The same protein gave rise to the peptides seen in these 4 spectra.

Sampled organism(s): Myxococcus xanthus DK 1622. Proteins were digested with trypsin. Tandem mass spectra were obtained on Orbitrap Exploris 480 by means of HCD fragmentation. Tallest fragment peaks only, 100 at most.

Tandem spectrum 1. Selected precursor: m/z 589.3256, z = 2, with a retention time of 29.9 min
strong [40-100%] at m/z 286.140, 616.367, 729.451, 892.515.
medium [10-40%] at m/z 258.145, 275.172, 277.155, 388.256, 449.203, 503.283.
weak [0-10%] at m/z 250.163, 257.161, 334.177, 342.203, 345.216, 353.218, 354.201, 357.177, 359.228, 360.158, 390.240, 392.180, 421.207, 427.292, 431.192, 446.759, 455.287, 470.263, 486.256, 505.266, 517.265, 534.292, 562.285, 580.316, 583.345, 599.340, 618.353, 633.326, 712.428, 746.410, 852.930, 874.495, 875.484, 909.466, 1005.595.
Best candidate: N(deam)GIYIIDLQK (98%)
Annotated peaks: 275.172 y2, 388.256 y3, 503.283 y4, 616.367 y5, 729.451 y6, 892.515 y7, 446.759 y7++, 1005.595 y8, 286.140 b3, 449.203 b4, 562.285 b5, 257.161 y2-H2O, 486.256 y4-NH3, 599.340 y5-NH3, 712.428 y6-NH3, 875.484 y7-NH3, 431.192 b4-H2O, 258.145 a3, 421.207 a4, 534.292 a5, 580.316 p-H2O++, 277.155 internal-IY, 334.177 internal-GIY, 342.203 internal-IID, 357.177 internal-DLQ, 390.240 internal-IYI, 455.287 internal-IIDL, 470.263 internal-IDLQ, 505.266 internal-YIID

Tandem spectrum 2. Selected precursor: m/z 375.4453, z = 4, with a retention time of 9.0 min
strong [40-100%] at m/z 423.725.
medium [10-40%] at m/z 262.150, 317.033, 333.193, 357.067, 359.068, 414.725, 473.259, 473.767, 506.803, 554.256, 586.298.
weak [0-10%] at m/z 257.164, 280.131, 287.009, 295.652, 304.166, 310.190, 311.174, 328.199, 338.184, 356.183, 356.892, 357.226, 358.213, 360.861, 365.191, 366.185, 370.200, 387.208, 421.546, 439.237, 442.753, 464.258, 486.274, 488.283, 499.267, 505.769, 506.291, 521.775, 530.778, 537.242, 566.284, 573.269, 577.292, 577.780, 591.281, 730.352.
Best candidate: KQAQ(-nh3)DVVREEASR (90%)
Annotated peaks: 262.150 y2, 333.193 y3, 591.281 y5, 423.725 y7++, 473.259 y8++, 530.778 y9++, 586.298 y10++, 257.164 b2, 328.199 b3, 439.237 b4, 554.256 b5, 573.269 y5-H2O, 730.352 y6-NH3, 365.191 y6-H2O++, 414.725 y7-H2O++, 464.258 y8-H2O++, 521.775 y9-H2O++, 577.292 y10-H2O++, 577.780 y10-NH3++, 310.190 b3-H2O, 311.174 b3-NH3, 537.242 b5-NH3

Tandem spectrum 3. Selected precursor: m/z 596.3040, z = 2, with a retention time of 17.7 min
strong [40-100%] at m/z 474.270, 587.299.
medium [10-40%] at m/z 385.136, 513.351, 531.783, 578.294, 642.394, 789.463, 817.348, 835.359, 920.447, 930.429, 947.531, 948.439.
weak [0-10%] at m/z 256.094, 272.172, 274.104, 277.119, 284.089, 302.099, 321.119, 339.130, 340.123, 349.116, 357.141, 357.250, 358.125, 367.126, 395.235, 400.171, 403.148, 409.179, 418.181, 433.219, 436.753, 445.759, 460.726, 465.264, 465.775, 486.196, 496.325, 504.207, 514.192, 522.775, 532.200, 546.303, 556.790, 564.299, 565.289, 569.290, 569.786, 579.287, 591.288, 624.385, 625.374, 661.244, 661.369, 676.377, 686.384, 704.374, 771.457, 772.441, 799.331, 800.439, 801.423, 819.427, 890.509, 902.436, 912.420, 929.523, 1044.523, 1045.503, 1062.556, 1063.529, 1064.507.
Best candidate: EDGTFERLPK (99%)
Annotated peaks: 357.250 y3, 513.351 y4, 642.394 y5, 789.463 y6, 395.235 y6++, 890.509 y7, 445.759 y7++, 947.531 y8, 474.270 y8++, 1062.556 y9, 531.783 y9++, 302.099 b3, 403.148 b4, 835.359 b7, 418.181 b7++, 948.439 b8, 1045.503 b9, 496.325 y4-NH3, 624.385 y5-H2O, 771.457 y6-H2O, 772.441 y6-NH3, 436.753 y7-H2O++, 929.523 y8-H2O, 465.264 y8-H2O++, 522.775 y9-H2O++, 284.089 b3-H2O, 385.136 b4-H2O, 532.200 b5-H2O, 661.244 b6-H2O, 817.348 b7-H2O, 409.179 b7-H2O++, 930.429 b8-H2O, 274.104 a3, 920.447 a8, 587.299 p-H2O++, 277.119 internal-FE, 433.219 internal-FER, 546.303 internal-FERL

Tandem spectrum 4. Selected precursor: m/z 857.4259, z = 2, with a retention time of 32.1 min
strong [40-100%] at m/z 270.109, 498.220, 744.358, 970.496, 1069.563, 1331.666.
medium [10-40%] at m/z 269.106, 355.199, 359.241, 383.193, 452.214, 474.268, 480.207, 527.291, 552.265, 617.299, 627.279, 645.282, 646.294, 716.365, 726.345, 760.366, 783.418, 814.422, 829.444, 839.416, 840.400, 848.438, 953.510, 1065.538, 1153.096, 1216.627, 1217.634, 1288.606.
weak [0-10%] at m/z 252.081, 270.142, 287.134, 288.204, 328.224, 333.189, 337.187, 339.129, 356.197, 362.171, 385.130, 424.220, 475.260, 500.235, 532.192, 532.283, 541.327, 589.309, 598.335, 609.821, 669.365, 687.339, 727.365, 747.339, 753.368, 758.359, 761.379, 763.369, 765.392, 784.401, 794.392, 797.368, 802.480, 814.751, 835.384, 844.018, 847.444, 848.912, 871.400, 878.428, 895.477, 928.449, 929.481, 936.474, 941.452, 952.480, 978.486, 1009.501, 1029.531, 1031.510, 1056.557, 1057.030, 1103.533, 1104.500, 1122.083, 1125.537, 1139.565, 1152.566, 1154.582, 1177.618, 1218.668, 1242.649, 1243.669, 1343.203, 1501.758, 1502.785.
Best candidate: PDGIDFVIPGNDDAIR (99%)
Annotated peaks: 288.204 y2, 359.241 y3, 474.268 y4, 760.366 y7, 970.496 y9, 1069.563 y10, 1216.627 y11, 1331.666 y12, 1501.758 y14, 270.109 b3, 383.193 b4, 498.220 b5, 645.282 b6, 744.358 b7, 952.480 y9-H2O, 480.207 b5-H2O, 627.279 b6-H2O, 726.345 b7-H2O, 936.474 b9-H2O, 355.199 a4, 716.365 a7, 848.912 p-NH3++, 362.171 internal-DFV, 1217.634 y11 M+1

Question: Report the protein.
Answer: Small ribosomal subunit protein uS2 (rpsB, Q1D1H9).

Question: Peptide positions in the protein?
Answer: NGIYIIDLQK (39-48), KQAQDVVREEASR (77-89), EDGTFERLPK (125-134), PDGIDFVIPGNDDAIR (196-211).

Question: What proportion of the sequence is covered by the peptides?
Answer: Of the 312 residues in the protein, the peptides cover 49, or 16%.